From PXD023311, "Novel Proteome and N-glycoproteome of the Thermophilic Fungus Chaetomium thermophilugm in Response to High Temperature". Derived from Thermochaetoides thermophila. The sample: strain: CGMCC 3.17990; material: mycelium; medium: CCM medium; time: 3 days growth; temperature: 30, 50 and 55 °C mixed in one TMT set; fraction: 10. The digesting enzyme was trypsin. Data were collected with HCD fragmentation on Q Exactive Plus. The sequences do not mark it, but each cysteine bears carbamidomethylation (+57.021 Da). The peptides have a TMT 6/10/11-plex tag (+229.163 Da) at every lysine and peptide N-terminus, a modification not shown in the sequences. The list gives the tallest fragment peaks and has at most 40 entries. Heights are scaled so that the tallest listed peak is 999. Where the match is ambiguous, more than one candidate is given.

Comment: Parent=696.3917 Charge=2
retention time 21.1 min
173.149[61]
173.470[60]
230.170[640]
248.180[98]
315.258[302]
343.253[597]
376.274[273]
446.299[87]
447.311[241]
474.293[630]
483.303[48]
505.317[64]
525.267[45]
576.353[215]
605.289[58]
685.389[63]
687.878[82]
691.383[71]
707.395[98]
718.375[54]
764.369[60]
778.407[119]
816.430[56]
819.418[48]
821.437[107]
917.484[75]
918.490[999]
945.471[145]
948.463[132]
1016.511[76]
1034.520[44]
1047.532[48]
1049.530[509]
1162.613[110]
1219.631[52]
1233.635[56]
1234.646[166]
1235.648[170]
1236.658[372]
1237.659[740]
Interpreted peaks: 376.27 = y1 +K, 447.31 = y2 +A, 576.35 = y3 +E, 707.40 = y4 +M, 821.44 = y5 +N, 918.49 = y6 +P, 1049.53 = y7 +M, 525.27 = y7^2, 343.25 = b1 +I, 474.29 = b2 +M, 685.39 = b4 +PN, 816.43 = b5 +M, 945.47 = b6 +E, 1016.51 = b7 +A, 315.26 = a1, 446.30 = a2, 687.88 = precursor-NH3^2, 230.17 = cleaved tag
Interpretation: IMPNMEAK
Reliability: secure, 99%
PTMs: only the fixed ones; Molecular formula: C55[13C]8H108N12[15N]2O16S2; Theoretical neutral mass: 1390.7718 Da; From protein: Uncharacterized protein (CTHT_0054110, G0SBM5); Organism: Chaetomium thermophilum